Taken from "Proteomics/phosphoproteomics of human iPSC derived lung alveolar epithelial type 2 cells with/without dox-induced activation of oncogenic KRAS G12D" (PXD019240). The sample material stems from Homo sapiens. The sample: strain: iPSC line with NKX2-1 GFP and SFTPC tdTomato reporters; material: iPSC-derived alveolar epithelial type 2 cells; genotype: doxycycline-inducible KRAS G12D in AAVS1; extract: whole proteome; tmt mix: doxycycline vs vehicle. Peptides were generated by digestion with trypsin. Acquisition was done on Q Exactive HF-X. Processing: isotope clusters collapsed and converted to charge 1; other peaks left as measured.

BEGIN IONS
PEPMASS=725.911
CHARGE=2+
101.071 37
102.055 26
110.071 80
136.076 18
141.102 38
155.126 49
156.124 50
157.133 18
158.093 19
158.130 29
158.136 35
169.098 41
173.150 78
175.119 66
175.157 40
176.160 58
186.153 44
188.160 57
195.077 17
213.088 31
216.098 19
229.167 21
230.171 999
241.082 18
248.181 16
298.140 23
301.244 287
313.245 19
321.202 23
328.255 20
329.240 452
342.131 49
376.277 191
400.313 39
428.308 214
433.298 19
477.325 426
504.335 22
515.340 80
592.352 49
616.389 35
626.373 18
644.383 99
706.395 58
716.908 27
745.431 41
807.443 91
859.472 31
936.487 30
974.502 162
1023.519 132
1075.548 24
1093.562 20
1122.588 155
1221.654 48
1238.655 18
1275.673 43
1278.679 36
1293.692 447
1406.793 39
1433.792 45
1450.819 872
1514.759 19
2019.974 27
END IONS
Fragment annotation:
102.055: imm E
216.098: internal TN
230.171: intact tag
301.244: a1
329.240: b1
376.277: y1
400.313: a2
428.308: b2
477.325: y2
515.340: b3
592.352: y3
616.389: a4
626.373: b4-H2O
644.383: b4
706.395: y4
716.908: precursor-H2O^2+
745.431: b5
807.443: y5
859.472: b6
936.487: y6
974.502: b7
1023.519: y7
1075.548: b8
1122.588: y8
1450.819: precursor
Candidate peptides:
  [TMT6plex]-VVSETNDTK[TMT6plex] (very high, 99%)
PTMs: a TMT 6/10/11-plex tag on the N-terminus and a TMT 6/10/11-plex tag on K9 | Elemental formula: C56[13C]8H109N13[15N]2O22 | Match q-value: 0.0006 | From protein: Keratin, type I cytoskeletal 18 (KRT18, P05783) | Taxon: Homo sapiens | Neutral mass: 1449.807 Da | Stretches of unproven order: none